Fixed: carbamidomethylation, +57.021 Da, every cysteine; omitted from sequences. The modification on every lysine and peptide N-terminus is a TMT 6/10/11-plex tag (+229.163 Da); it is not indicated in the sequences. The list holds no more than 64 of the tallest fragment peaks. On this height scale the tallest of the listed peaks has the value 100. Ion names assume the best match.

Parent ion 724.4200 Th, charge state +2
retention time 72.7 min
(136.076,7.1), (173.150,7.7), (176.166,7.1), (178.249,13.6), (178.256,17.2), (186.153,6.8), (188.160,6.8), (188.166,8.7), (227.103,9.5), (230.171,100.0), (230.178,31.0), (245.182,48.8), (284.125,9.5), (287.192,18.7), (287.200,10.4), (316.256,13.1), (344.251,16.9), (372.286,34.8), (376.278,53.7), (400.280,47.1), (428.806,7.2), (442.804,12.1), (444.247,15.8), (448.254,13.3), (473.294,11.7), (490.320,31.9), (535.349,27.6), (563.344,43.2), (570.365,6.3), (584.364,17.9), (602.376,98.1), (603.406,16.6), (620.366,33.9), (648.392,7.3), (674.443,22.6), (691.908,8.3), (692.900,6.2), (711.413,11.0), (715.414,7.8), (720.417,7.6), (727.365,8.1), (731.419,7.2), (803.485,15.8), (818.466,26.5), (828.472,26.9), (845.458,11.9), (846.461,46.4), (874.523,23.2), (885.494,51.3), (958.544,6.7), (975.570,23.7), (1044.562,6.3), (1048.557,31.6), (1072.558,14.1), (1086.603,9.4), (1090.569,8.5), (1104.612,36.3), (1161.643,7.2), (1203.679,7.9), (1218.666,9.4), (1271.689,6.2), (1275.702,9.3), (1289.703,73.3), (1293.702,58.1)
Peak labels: y1+ +K at 376.28; y3+ +PQ[Deamidated] at 602.38; y4+ +E at 731.42; y5+ +P at 828.47; y6+ +G at 885.49; y7+ +Y at 1048.56; y8+ +L at 1161.64; b1+ +G at 287.19; b2+ +L at 400.28; b3+ +Y at 563.34; b4+ +G at 620.37; b6+ +PE at 846.46; b8+ +PQ[Deamidated] at 1072.56; y3-H2O+ at 584.36; a2+ at 372.29; a3+ at 535.35; a6+ at 818.47; a8+ at 1044.56; precursor-H2O++ at 715.41; int. GPE at 284.13; imm. Y at 136.08; intact tag at 230.17
Peptide matches:
1. GLYGPEPQ[Deamidated]K | 0.98
PTMs: deamidation on Q8 | Calculated monoisotopic mass: 1446.8124 Da | Precursor mass error: +9.0 ppm | Bonds covered: 7 of 8 | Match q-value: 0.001 | Protein: 3-chloro-4-hydroxyphenylacetate reductive dehalogenase (cprA, P81594) | Measured neutral mass: 1446.825 Da | Residues the ladder does not order: P7-Q8

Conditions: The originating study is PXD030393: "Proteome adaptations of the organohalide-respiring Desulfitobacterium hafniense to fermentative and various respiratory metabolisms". Source organism: Desulfitobacterium hafniense DCB-2. The sample: strain: DCB-2; material: cells; extract: OFF-Gel peptide fraction; fraction: 02. Proteins were cut into peptides with trypsin. Run on Orbitrap Fusion Lumos, fragmented with HCD.